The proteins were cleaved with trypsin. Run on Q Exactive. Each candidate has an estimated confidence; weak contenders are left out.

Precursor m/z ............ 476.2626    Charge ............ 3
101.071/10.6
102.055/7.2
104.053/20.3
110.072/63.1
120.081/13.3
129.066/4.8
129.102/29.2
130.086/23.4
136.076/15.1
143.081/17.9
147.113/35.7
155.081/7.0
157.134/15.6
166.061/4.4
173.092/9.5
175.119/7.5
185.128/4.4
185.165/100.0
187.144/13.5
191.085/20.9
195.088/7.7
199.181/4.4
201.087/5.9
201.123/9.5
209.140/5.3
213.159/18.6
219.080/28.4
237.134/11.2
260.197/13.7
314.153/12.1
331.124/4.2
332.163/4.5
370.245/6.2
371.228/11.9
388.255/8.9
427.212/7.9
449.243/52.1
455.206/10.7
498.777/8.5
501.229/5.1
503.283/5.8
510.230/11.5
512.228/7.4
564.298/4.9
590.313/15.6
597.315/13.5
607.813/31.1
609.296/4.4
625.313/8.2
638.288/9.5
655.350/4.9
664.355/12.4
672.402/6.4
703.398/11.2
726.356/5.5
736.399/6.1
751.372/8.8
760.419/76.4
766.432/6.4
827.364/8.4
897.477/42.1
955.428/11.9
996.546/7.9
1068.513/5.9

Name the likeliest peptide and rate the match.
#1 VLSMVHGLSDQLK [very strong]

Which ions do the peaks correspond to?
147.113 y1 +K, 260.197 y2 +L, 388.255 y3 +Q, 503.283 y4 +D, 590.313 y5 +S, 703.398 y6 +L, 760.419 y7 +G, 897.477 y8 +H, 449.243 y8^2, 996.546 y9 +V, 498.777 y9^2, 564.298 y10^2 +M, 607.813 y11^2 +S, 664.355 y12^2 +L, 213.159 b2 +VL, 129.102 y1-H2O, 130.086 y1-NH3, 370.245 y3-H2O, 371.228 y3-NH3, 655.350 y12-H2O^2, 185.165 a2, 191.085 int SM-CO, 195.088 int HG, 201.123 int LS, 209.140 int VH-CO, 219.080 int SM, 237.134 int VH, 314.153 int LSM-H2O, 331.124 int SDQ, 332.163 int LSM, 455.206 int SMVH, 101.071 imm Q, 104.053 imm M, 110.072 imm H